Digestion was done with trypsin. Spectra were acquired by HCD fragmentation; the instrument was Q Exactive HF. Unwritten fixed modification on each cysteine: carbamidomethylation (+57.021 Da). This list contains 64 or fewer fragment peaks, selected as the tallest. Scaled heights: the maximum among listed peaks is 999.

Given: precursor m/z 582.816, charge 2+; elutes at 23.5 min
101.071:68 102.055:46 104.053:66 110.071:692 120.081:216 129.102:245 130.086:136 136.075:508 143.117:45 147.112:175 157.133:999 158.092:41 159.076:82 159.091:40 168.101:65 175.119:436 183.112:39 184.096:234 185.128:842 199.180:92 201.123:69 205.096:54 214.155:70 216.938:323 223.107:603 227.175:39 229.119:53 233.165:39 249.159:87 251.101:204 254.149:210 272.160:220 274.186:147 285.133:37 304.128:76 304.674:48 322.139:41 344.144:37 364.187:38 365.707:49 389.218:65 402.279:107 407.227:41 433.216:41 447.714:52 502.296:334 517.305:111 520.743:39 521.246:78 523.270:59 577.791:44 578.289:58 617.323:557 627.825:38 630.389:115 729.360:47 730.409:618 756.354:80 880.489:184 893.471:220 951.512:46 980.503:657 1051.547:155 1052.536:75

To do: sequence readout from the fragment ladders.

A neutral mass of 1163.617 Da follows from the precursor at m/z 582.816 with charge 2+.

y ions: C-terminus first, starting mass water plus a proton (19.018):
y1 175.119: +156.101 = R
y2 274.186: +99.067 = V
y 502.296: +228.110 = possibly D + L/I, or E + V, or M + P
y 617.323: +115.027 = D
y 730.409: +113.086 = L/I
y 893.471: +163.062 = Y
y 980.503: +87.032 = S
y 1051.547: +71.044 = A
From the last y ion to the whole peptide (MH+): 113.08 = L/I

b series from the N-terminal end, starting value H+ (1.007):
b2 185.128: +184.121 = possibly A + L/I
b3 272.160: +87.032 = S

These singly charged ions give only part of the sequence: LASYLD[228.110 Da]VR. Any L could be I.

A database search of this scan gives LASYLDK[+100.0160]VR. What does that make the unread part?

K[+100.0160] accounts for the 228.110 gap (calc. 228.111).
The peptide's calculated mass is 1163.619 Da.

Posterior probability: 0.99
Interpreted peaks: 136.075 (Imm-Y), 157.133 (a2), 158.092 (y1-NH3), 159.076 (internal AS), 175.119 (y1), 185.128 (b2), 201.123 (internal LD-CO), 223.107 (internal SY-CO), 229.119 (internal LD), 251.101 (internal SY), 254.149 (b3-H2O), 272.160 (b3), 274.186 (y2), 304.128 (internal ASY-H2O), 322.139 (internal ASY), 344.144 (internal DK[+100.0160]), 364.187 (internal SYL), 365.707 (y5++), 502.296 (y3), 617.323 (y4), 730.409 (y5), 893.471 (y6), 980.503 (y7), 1051.547 (y8)